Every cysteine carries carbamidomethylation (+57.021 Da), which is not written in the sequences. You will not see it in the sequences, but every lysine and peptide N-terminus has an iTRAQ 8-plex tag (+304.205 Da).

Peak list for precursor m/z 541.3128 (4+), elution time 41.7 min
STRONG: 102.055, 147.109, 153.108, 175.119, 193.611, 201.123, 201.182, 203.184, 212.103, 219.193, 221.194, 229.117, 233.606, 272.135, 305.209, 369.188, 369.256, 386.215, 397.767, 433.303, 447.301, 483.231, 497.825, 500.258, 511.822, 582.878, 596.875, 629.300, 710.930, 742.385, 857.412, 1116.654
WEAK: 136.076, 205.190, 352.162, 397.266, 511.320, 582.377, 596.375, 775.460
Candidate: KGVEGLIDIENPNR
Probability correct: 99%
Molecular formula: C80[13C]14H160N26[15N]2O29
Calculated monoisotopic mass: 2161.2316 Da
Mass error: -4.4 ppm
Explained intensity: 71%
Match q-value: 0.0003
Order not shown by the fragments: G5-L6, P12-N13
Matched peaks: y4 = 500.26, y3 = 386.22, b2^2+ = 397.77, b8^2+ = 710.93, b6^2+ = 596.88, b4^2+ = 511.82, y5 = 629.30, b3^2+ = 447.30, b1^2+ = 369.26, y7 = 857.41, y1 = 175.12, int(VE-28) = 201.12, y3-17 = 369.19, Imm-E = 102.06, y6 = 742.39, y4-17 = 483.23, y2-17 = 272.14, int(NP) = 212.10, int(VE) = 229.12, y3^2+ = 193.61

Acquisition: Species of origin: Capra hircus. Recorded for this sample: strain: Anhui white goat; material: ovary; itraq mix: prepubertal and pubertal ovaries. The proteins had been digested by trypsin. Tandem mass spectra were obtained on Q Exactive HF.